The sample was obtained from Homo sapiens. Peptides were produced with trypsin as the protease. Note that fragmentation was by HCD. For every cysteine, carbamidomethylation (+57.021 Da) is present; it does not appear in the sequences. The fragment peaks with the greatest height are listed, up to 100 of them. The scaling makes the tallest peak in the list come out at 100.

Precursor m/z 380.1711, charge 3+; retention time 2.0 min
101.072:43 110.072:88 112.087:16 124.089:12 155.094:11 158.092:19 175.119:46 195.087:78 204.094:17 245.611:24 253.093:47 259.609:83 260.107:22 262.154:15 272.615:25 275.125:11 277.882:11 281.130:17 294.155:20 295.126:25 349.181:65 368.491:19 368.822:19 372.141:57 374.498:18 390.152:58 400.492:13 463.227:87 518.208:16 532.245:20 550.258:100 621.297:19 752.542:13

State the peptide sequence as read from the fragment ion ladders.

The precursor's neutral mass is 1137.491 Da, given m/z 380.1711 and charge 3+.

We read the y series from the C-terminus, starting from water plus a proton (19.018):
y1 175.119: +156.101 = R
y2 262.154: +87.035 = S
y3 349.181: +87.027 = S
y4 463.227: +114.046 = N
y5 550.258: +87.031 = S
y6 621.297: +71.039 = A
Remainder from the last y ion to MH+: 517.20 = residues not identified by this step

Reading the b ions from the N-terminus, with a proton (1.007) as the start:
b2 253.093: +252.086 = a gap that fits D + H (order open)
b3 390.152: +137.059 = H
b4 518.208: +128.056 = Q

So far the sequence reads [gap 252.086]HQASNSSR, with masses in place of the unread parts.

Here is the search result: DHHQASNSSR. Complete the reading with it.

DH accounts for the 252.086 gap (calc. 252.086).
Total: 1137.491 Da calculated, 1137.491 Da from the precursor.

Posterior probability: 99%
Fragment matches: imm(Q) at 101.072, imm(H) at 110.072, imm(R-NH3) at 112.087, y1-NH3 at 158.092, y1 at 175.119, b2 at 253.093, b4^2 at 259.609, y2 at 262.154, internal-HH at 275.125, b5^2 at 295.126, y3 at 349.181, b3-H2O at 372.141, precursor-NH3^3 at 374.498, b3 at 390.152, y4 at 463.227, b4 at 518.208, y5-H2O at 532.245, y5 at 550.258, y6 at 621.297